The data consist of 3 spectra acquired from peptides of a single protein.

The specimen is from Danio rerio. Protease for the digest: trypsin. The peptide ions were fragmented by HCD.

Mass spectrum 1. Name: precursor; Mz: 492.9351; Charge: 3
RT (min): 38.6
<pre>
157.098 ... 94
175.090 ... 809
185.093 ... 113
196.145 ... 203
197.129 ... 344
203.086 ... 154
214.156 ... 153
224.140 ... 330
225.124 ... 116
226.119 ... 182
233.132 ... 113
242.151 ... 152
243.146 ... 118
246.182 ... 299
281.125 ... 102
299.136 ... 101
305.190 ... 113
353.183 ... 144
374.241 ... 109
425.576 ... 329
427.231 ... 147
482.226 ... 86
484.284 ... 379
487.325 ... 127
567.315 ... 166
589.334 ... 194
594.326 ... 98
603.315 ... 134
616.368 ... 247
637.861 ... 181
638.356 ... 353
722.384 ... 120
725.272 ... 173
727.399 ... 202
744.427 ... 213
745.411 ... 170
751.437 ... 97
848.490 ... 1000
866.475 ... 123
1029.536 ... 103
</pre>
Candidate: AMPSNKPLASAYVK
How sure: firm, 99%
Could also be: none
Peaks accounted for: 246.182: y2, 567.315: y5, 638.356: y6, 751.437: y7, 848.490: y8, 589.334: y11++, 637.861: y12++, 425.576: y12+++, 203.086: b2, 175.090: a2, 281.125: int. PSN-H2O, 299.136: int. PSN, 427.231: int. PSNK, 603.315: int. PLASAY

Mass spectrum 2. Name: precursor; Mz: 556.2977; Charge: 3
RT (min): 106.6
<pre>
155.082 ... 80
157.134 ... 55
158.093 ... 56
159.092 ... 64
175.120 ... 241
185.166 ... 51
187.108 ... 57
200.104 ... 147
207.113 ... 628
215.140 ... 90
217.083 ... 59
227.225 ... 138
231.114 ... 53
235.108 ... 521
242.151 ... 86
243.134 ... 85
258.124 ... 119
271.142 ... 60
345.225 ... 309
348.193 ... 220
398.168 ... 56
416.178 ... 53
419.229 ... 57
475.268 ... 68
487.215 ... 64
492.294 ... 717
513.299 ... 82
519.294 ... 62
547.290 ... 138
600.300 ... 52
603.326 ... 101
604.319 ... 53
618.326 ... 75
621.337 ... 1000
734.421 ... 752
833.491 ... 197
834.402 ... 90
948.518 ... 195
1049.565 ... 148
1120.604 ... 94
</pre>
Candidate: AYLAGAATDVIEFGLR
How sure: firm, 99%
Could also be: none
Peaks accounted for: 175.120: y1, 345.225: y3, 492.294: y4, 621.337: y5, 734.421: y6, 833.491: y7, 948.518: y8, 1049.565: y9, 1120.604: y10, 235.108: b2, 348.193: b3, 419.229: b4, 547.290: b6, 618.326: b7, 834.402: b9, 158.093: y1-NH3, 475.268: y4-NH3, 603.326: y5-H2O, 207.113: a2, 519.294: a6, 200.104: int. AGA, 215.140: int. IE-CO, 217.083: int. TD, 242.151: int. LAG, 243.134: int. IE, 271.142: int. AGAA

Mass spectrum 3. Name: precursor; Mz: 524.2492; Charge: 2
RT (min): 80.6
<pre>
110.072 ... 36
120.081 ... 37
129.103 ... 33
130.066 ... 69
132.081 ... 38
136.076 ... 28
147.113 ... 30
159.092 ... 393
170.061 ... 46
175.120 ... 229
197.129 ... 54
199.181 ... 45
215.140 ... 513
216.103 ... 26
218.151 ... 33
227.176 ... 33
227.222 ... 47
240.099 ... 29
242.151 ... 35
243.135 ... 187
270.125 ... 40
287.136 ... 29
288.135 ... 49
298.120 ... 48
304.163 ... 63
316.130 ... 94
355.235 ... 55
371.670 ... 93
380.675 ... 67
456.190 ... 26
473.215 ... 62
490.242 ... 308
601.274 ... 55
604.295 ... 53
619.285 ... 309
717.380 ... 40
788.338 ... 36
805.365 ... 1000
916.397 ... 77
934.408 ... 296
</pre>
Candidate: LEWEWER
How sure: firm, 99%
Could also be: none
Peaks accounted for: 175.120: y1, 304.163: y2, 490.242: y3, 619.285: y4, 805.365: y5, 934.408: y6, 243.135: b2, 287.136: y2-NH3, 473.215: y3-NH3, 601.274: y4-H2O, 788.338: y5-NH3, 916.397: y6-H2O, 215.140: a2, 288.135: int. EW-CO, 298.120: int. EW-H2O, 316.130: int. EW, 159.092: Imm-W

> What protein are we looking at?
Vitellogenin 2 (vtg2, Q1MTC4).